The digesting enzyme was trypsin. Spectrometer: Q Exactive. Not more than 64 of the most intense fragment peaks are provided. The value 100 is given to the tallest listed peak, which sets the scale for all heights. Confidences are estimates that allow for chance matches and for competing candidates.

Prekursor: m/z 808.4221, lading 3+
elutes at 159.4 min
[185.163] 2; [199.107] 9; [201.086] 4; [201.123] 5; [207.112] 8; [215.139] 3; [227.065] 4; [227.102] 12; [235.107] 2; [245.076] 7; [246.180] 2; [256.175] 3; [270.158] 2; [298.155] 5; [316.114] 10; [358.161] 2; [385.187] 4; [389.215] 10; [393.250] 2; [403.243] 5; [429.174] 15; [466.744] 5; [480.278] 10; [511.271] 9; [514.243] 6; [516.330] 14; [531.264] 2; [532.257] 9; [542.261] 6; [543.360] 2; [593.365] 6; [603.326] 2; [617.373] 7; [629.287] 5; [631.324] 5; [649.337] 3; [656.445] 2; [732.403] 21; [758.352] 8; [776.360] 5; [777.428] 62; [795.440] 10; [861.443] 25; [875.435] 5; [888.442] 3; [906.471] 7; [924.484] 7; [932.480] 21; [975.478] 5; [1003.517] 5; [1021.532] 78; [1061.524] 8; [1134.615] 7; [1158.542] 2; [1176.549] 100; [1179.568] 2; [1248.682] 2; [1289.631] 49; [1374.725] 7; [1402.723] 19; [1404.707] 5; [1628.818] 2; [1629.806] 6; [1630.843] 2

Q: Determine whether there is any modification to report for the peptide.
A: Yes, the peptide is modified: oxidation on W15.

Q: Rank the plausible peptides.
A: RVFITDEAEDLIPEW[+15.9949]LSFVK
How sure: 0.90

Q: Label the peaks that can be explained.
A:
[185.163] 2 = unknown; [199.107] 9 = internal-PE-CO; [201.086] 4 = internal-EA; [201.123] 5 = internal-LS; [207.112] 8 = internal-SF-CO; [215.139] 3 = internal-IT; [227.065] 4 = internal-DE-H2O; [227.102] 12 = internal-PE; [235.107] 2 = internal-SF; [245.076] 7 = internal-DE; [246.180] 2 = y_2+; [256.175] 3 = b_2+; [270.158] 2 = unknown; [298.155] 5 = unknown; [316.114] 10 = internal-DEA; [358.161] 2 = internal-EDL; [385.187] 4 = unknown; [389.215] 10 = y_6-H2O++; [393.250] 2 = y_3+; [403.243] 5 = b_3+; [429.174] 15 = internal-PEW[+15.9949]; [466.744] 5 = b_8++; [480.278] 10 = y_4+; [511.271] 9 = y_8++; [514.243] 6 = unknown; [516.330] 14 = b_4+; [531.264] 2 = b_9++; [532.257] 9 = unknown; [542.261] 6 = internal-IPEW[+15.9949]; [543.360] 2 = unknown; [593.365] 6 = y_5+; [603.326] 2 = unknown; [617.373] 7 = b_5+; [629.287] 5 = internal-PEW[+15.9949]LS; [631.324] 5 = unknown; [649.337] 3 = unknown; [656.445] 2 = unknown; [732.403] 21 = b_6+; [758.352] 8 = unknown; [776.360] 5 = internal-PEW[+15.9949]LSF; [777.428] 62 = y_6-H2O+; [795.440] 10 = y_6+; [861.443] 25 = b_7+; [875.435] 5 = unknown; [888.442] 3 = unknown; [906.471] 7 = y_7-H2O+; [924.484] 7 = y_7+; [932.480] 21 = b_8+; [975.478] 5 = unknown; [1003.517] 5 = y_8-H2O+; [1021.532] 78 = y_8+; [1061.524] 8 = b_9+; [1134.615] 7 = y_9+; [1158.542] 2 = b_10-H2O+; [1176.549] 100 = b_10+; [1179.568] 2 = unknown; [1248.682] 2 = unknown; [1289.631] 49 = b_11+; [1374.725] 7 = a_12+; [1402.723] 19 = b_12+; [1404.707] 5 = unknown; [1628.818] 2 = b_14+; [1629.806] 6 = unknown; [1630.843] 2 = unknown

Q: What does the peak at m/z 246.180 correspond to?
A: What appears at m/z 246.180 is y_2+, namely the last 2 residues (VK), charge 1+.

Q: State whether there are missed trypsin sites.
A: 1 in total, after R1.